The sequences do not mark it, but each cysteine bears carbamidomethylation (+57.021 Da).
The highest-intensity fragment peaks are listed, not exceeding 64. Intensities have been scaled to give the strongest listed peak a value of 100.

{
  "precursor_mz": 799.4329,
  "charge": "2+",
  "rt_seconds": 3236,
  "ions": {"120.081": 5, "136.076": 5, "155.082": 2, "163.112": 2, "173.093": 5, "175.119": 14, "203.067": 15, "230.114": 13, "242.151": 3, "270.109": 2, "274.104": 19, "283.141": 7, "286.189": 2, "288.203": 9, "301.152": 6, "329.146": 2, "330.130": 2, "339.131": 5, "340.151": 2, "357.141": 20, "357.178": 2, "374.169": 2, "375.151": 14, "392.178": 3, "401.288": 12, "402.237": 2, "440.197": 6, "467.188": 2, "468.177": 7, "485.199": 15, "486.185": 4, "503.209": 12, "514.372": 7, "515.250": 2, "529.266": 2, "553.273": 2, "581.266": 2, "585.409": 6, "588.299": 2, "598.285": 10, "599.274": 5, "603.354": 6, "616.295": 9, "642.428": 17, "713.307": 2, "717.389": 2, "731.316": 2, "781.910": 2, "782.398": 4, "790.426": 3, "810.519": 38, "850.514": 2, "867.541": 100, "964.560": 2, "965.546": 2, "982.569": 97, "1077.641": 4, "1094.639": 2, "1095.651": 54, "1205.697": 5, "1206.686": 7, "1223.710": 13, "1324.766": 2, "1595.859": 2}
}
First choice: SN(deam)ATQLDGPAGALLLR (99%)
PTMs: deamidation on N2
Chemical formula: C68H116N20O24
Calculated monoisotopic mass: 1596.8471 Da
Precursor mass error: +2.6 ppm
Bonds covered: 13 of 15
Source protein: Vasopressin-neurophysin 2-copeptin (AVP, P01185)
Location: 130-145
Precursor neutral mass: 1596.851 Da
Order taken from the database: S1-N2, P9-A10
Annotation:
  155.082 internal GP
  173.093 internal AT
  175.119 y1
  203.067 b2
  230.114 internal TQ
  242.151 internal QL
  270.109 internal DGP
  274.104 b3
  283.141 internal GPAG
  288.203 y2
  301.152 internal ATQ
  357.141 b4-H2O
  357.178 internal QLD
  375.151 b4
  401.288 y3
  485.199 b5-H2O
  486.185 b5-NH3
  503.209 b5
  514.372 y4
  585.409 y5
  588.299 a6
  598.285 b6-H2O
  599.274 b6-NH3
  603.354 y12-H2O²⁺
  616.295 b6
  642.428 y6
  713.307 b7-H2O
  731.316 b7
  790.426 p-H2O²⁺
  810.519 y8
  850.514 y9-NH3
  867.541 y9
  964.560 y10-H2O
  965.546 y10-NH3
  982.569 y10
  1077.641 y11-H2O
  1095.651 y11
  1205.697 y12-H2O
  1206.686 y12-NH3
  1223.710 y12
  1324.766 y13

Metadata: The sample material stems from Homo sapiens. Digestion was done with trypsin. For these spectra the fragmentation method was HCD.